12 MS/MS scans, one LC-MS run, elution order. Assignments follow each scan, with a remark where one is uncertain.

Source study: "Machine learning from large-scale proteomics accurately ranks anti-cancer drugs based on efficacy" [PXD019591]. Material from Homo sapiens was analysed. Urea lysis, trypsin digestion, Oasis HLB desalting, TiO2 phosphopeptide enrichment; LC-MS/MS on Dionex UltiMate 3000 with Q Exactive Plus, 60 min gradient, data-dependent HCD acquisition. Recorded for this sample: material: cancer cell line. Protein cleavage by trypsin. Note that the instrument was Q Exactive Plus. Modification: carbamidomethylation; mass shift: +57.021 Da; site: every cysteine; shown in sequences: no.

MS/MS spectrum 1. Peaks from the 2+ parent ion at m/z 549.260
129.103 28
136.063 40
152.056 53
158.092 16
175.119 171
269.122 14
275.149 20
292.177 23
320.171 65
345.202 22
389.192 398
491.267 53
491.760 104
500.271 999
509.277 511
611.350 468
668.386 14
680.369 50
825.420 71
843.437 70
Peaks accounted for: -
First choice: no peptide assigned

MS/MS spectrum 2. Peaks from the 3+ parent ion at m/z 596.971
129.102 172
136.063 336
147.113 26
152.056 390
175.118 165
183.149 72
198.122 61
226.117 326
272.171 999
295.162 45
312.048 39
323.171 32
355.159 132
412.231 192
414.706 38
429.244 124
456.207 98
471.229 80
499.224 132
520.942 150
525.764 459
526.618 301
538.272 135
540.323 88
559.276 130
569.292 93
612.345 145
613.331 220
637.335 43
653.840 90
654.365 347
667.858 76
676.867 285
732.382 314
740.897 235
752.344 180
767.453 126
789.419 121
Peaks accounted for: -
First choice: no confident match

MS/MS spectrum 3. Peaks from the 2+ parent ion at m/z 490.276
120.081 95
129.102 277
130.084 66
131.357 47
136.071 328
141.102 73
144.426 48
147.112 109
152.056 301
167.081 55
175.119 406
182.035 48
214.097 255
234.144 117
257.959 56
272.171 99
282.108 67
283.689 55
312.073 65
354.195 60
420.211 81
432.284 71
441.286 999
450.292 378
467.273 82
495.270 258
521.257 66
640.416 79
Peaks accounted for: -
First choice: not identified

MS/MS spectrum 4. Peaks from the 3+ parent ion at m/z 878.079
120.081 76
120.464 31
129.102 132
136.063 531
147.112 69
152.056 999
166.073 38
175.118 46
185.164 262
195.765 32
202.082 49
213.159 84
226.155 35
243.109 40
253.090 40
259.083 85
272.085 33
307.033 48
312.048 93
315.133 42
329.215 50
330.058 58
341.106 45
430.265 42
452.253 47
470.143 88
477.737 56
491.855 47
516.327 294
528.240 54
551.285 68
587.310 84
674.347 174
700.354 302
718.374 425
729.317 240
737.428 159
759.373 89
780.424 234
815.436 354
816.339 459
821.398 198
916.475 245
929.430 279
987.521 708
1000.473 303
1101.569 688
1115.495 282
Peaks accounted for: y(1) = 147.112, y(4) = 528.240, y(6) = 729.317, y(7) = 816.339, y(8) = 929.430, y(9) = 1000.473, y(10) = 1115.495, b(2) = 213.159, b(4) = 516.327, b(7) = 815.436, b(8) = 916.475, b(9) = 987.521, b(10) = 1101.569, b(10) 2+ = 551.285, b(14) 2+ = 759.373, y(1)-H2O = 129.102, y(3)-H3PO4 = 329.215, y(4)-H3PO4 = 430.265, y(7)-H3PO4 = 718.374, a(2) = 185.164, int. NS = 202.082, int. NQ = 243.109, imm F = 120.081
First choice: VLFRPSDTANSSNQDALSSNTS(+79.97)LK
Match probability: 80%
Competing matches: VLFRPSDTANSSNQDALSSNT(+79.97)SLK (15%)
Too few site-determining ions to place the modification firmly.

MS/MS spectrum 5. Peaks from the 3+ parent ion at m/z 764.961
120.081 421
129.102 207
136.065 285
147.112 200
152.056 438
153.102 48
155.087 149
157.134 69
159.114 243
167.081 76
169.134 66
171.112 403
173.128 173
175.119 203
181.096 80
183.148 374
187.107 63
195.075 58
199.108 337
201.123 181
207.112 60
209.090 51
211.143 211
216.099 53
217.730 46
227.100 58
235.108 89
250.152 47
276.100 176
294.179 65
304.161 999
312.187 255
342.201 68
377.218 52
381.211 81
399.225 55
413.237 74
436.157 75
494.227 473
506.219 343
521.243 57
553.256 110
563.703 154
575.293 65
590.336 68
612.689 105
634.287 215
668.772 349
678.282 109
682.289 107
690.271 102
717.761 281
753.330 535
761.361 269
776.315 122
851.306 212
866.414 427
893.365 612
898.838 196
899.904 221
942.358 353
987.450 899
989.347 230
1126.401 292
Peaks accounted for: y(1) = 175.119, y(2) = 304.161, y(4) = 506.219, b(2) = 199.108, b(3) = 312.187, b(4) = 399.225, y(6)-H3PO4 = 690.271, y(10)-H3PO4 2+ = 612.689, y(12)-H3PO4 2+ = 717.761, y(15)-H3PO4 2+ = 898.838, y(16)-H3PO4 2+ = 942.358, b(2)-H2O = 181.096, b(3)-H2O = 294.179, b(4)-H2O = 381.211, a(2) = 171.112, imm F = 120.081
First choice: TPLSFTNPLHS(+79.97)DDS(+79.97)DSDER
Match probability: 98%
PTMs: phosphorylation on S11 and phosphorylation on S14 | Elemental formula: C88H135N25O43P2 | Matched intensity: 32%

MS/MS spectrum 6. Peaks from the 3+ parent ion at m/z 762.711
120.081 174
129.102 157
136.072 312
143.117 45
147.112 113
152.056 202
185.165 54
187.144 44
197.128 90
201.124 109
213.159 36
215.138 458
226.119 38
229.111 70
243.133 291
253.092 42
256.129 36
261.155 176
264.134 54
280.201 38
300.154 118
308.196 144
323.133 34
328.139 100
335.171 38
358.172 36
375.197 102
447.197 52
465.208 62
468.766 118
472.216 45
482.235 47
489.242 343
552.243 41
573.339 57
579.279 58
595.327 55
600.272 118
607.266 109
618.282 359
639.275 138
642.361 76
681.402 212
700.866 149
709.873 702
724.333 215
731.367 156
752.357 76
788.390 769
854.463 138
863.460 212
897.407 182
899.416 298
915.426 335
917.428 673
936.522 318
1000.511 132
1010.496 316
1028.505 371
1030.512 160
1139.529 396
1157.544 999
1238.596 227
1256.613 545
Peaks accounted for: -
First choice: no reliable match

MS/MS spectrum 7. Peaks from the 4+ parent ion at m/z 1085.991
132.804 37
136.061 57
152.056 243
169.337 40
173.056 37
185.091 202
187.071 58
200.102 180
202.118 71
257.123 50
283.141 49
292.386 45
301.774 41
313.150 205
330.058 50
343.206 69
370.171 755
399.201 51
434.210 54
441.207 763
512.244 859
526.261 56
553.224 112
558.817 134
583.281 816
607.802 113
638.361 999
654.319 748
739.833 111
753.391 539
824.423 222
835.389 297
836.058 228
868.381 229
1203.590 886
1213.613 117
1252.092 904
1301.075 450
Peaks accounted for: -
First choice: unidentified

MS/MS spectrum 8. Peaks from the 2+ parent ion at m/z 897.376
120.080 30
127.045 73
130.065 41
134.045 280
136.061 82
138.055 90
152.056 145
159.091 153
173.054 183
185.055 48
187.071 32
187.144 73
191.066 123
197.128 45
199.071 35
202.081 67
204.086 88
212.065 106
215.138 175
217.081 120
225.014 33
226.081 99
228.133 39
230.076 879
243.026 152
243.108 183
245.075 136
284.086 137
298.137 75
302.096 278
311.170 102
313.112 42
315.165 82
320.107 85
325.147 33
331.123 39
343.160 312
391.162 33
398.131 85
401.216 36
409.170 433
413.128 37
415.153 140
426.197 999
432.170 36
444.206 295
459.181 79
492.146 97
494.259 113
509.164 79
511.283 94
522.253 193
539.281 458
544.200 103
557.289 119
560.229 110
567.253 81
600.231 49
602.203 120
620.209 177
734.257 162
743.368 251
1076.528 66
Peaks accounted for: -
First choice: no confident match

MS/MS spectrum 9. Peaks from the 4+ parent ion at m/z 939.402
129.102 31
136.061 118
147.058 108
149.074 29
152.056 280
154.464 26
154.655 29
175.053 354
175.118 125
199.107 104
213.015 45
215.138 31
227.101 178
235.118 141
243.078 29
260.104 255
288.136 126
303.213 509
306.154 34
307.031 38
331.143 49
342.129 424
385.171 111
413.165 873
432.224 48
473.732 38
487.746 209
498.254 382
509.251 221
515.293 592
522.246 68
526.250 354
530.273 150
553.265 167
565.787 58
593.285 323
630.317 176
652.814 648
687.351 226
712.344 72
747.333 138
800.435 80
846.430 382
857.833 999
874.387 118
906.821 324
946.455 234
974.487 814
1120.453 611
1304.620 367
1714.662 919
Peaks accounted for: -
First choice: no reliable match

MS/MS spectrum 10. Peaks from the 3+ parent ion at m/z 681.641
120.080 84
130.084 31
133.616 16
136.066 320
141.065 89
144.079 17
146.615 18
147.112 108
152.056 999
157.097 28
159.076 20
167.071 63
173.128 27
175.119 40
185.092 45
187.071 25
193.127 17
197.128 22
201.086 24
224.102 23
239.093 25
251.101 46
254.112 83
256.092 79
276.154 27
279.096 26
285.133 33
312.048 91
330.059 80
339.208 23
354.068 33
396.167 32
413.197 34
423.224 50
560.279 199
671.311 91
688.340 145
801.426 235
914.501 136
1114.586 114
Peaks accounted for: y(1) = 147.112, y(2) = 276.154, y(3) = 423.224, y(4) = 560.279, y(5) = 688.340, y(6) = 801.426, y(7) = 914.501, y(9) = 1114.586, b(2) = 187.071, b(3) = 354.068, y(1)-NH3 = 130.084, y(5)-NH3 = 671.311, b(3)-H3PO4 = 256.092, a(2) = 159.076, imm F = 120.080
First choice: ADS(+79.97)PSIDYAELLQHFEK
Match probability: 95%
PTMs: phosphorylation on S3 | Elemental formula: C88H132N21O33P | Matched intensity: 38% | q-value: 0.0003

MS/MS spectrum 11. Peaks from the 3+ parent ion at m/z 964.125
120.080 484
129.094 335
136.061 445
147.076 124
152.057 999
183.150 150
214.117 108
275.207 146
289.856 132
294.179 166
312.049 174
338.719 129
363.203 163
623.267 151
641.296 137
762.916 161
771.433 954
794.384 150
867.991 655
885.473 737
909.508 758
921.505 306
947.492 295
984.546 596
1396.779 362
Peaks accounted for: y(2) = 275.207, y(7) = 771.433, y(8) = 885.473, y(9) = 984.546, y(13) = 1396.779, y(14) 2+ = 762.916, y(16) 2+ = 867.991, y(17)-H3PO4 2+ = 909.508, a(2) = 147.076, int. VN = 214.117, imm F = 120.080
First choice: SSGTAS(+79.97)SVAFT(+79.97)PLQGLEIVNPQAAEKK
Match probability: 20%
Competing matches: SS(+79.97)GTASSVAFT(+79.97)PLQGLEIVNPQAAEKK (20%); S(+79.97)SGTASSVAFT(+79.97)PLQGLEIVNPQAAEKK (15%); SSGTASS(+79.97)VAFT(+79.97)PLQGLEIVNPQAAEKK (15%)
Too few site-determining ions to place the modification firmly.

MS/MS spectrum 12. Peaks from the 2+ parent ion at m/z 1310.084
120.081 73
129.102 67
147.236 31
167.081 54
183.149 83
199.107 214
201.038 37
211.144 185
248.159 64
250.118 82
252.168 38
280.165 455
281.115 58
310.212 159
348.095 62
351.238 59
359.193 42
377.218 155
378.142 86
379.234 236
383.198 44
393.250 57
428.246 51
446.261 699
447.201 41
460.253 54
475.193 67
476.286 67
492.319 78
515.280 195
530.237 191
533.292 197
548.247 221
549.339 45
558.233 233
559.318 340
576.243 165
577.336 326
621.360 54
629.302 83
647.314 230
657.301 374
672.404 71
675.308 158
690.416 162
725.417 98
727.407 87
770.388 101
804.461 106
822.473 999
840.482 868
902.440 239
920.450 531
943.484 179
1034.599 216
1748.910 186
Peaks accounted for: -
First choice: unassigned